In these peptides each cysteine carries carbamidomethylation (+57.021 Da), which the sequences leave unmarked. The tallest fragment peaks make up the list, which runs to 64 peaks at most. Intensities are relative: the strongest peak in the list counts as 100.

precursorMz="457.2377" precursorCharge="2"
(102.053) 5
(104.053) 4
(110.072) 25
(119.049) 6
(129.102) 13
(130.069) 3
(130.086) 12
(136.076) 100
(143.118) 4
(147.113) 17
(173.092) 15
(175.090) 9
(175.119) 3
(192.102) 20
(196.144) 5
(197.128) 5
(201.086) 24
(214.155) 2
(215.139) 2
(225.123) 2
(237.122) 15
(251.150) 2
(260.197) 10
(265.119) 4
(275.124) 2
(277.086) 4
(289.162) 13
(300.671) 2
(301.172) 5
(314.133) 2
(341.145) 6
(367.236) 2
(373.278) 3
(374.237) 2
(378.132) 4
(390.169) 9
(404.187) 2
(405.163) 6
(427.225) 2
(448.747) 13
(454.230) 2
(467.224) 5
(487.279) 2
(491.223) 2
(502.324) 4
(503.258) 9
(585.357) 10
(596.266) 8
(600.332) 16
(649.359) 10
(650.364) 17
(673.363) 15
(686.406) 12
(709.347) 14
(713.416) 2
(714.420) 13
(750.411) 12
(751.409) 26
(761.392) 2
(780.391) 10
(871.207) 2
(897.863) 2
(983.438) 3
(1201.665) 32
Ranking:
  YTM[Oxidation]ELLK: firm, 99%
Modified residues: oxidation on M3 | Chemical formula: C41H68N8O13S | Calculated monoisotopic mass: 912.4627 Da | Precursor mass error: -2.0 ppm | Matched intensity: 39% | Bond coverage: 6 of 6 | Observed mass: 912.461 Da
Fragment ions:
| m/z | ion |
|---|---|
| 104.053 | imm M |
| 129.102 | y1-H2O |
| 130.086 | y1-NH3 |
| 136.076 | imm Y |
| 147.113 | y1 |
| 237.122 | a2 |
| 260.197 | y2 |
| 265.119 | b2 |
| 373.278 | y3 |
| 378.132 | int. TM[Oxidation]E |
| 390.169 | int. M[Oxidation]EL |
| 502.324 | y4 |
| 585.357 | y5-CH4SO |
| 649.359 | y5 |
| 686.406 | y6-CH4SO |
| 750.411 | y6 |

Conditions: The biological source of the sample is Drosophila melanogaster. The sample: strain: w1118; material: sperm from seminal vesicles; time: 7 days old; medium: cornmeal medium. Digestion was done with trypsin. MS used: Q Exactive.